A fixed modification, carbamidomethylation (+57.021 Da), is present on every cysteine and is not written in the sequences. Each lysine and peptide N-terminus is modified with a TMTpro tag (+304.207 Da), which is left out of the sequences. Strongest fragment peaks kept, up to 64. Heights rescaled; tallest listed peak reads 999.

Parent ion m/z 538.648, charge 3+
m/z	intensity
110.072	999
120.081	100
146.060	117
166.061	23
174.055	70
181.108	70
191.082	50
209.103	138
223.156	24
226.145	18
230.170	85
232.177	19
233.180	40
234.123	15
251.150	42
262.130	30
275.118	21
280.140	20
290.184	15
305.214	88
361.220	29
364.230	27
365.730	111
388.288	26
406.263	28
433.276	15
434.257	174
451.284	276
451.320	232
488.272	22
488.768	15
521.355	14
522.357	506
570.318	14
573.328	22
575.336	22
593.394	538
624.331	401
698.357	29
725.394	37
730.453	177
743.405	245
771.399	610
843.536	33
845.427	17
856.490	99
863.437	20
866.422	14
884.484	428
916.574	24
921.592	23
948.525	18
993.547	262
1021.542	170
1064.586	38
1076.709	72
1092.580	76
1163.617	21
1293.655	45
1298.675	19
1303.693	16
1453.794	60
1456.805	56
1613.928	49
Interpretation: EW(+3.99)FLHAAK - good
Modified residues: oxidation to kynurenine on W2; Chemical formula: C64[13C]14H118N14[15N]4O18; Monoisotopic mass: 1612.9223 Da; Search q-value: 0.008; Protein: Glucose-6-phosphate isomerase (GPI, A0A9F2WK37); Location: 200-207; Protein's organism: Python bivittatus; Residues the ladder does not order: none
What each peak is: 110.072 [immonium H], 120.081 [immonium F], 181.108 [internal HA-CO], 209.103 [internal HA], 223.156 [internal LH-CO], 251.150 [internal LH], 280.140 [internal HAA], 305.214 [tag ion], 365.730 [y4++], 406.263 [a1+], 434.257 [b1+], 451.320 [y1+], 522.357 [y2+], 593.394 [y3+], 624.331 [b2+], 730.453 [y4+], 743.405 [a3+], 771.399 [b3+], 843.536 [y5+], 856.490 [a4+], 884.484 [b4+], 993.547 [a5+], 1021.542 [b5+], 1064.586 [a6+], 1092.580 [b6+], 1163.617 [b7+], 1613.928 [parent+]

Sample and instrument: Species: Python bivittatus. Sample details: material: heart ventricle tissue; mixed: pooled feeding timepoints (TMT multiplex). The proteins had been digested by trypsin. Analysis was carried out on Q Exactive HF-X. The software merged each recognised isotope cluster into one peak at charge 1.